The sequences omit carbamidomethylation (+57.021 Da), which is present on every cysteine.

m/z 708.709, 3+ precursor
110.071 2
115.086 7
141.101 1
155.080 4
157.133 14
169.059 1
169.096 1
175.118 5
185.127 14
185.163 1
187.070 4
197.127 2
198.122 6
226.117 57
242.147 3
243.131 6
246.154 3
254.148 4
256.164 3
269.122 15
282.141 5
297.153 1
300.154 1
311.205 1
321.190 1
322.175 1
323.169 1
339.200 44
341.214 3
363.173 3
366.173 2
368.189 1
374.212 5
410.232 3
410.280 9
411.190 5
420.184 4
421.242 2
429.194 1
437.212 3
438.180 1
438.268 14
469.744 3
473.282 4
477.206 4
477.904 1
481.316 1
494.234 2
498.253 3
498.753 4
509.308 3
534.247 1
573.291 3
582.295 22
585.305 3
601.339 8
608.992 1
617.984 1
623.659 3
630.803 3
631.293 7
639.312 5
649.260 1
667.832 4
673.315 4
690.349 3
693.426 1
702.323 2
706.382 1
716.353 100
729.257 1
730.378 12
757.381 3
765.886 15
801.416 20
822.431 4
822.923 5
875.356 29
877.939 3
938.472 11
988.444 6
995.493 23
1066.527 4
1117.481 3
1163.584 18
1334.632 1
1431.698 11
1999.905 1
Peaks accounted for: {"110.071": "immonium H", "141.101": "internal AP-CO", "155.080": "internal PG", "157.133": "a2", "169.096": "internal AP", "175.118": "y1", "185.127": "b2", "197.127": "internal VP", "198.122": "internal PQ-CO", "226.117": "internal PQ", "242.147": "internal QL", "246.154": "y2", "254.148": "internal VPG", "256.164": "b3", "269.122": "internal PGN", "297.153": "internal APQ", "339.200": "internal PQL", "341.214": "internal QLV", "363.173": "internal PAGH", "366.173": "internal PGNP", "368.189": "internal VPGN", "374.212": "y3", "437.212": "internal PGNPA", "438.268": "internal PQLV", "469.744": "y8(2+)", "473.282": "y4", "494.234": "internal PGNPAG", "498.253": "y9(2+)", "498.753": "y9(2+) 13C", "573.291": "y11-H2O(2+)", "582.295": "y11(2+)", "601.339": "y5", "623.659": "y18(3+)", "630.803": "y12-NH3(2+)", "639.312": "y12(2+)", "667.832": "y13(2+)", "693.426": "b7", "716.353": "y14(2+)", "730.378": "y6", "757.381": "y15-NH3(2+)", "765.886": "y15(2+)", "801.416": "y7", "822.431": "y16(2+)", "877.939": "y17-NH3(2+)", "938.472": "y8", "995.493": "y9", "1066.527": "y10", "1163.584": "y11", "1431.698": "y14"}
Call: ALAPQLVPGNPAGHAEQVQAR [secure]
PTMs: none; Formula: C92H150N30O28; Matched intensity: 79%; Bonds covered: 18 of 20; Organism: Homo sapiens; Observed mass: 2123.105 Da

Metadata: This sample is of Homo sapiens origin. Fragmentation method: HCD.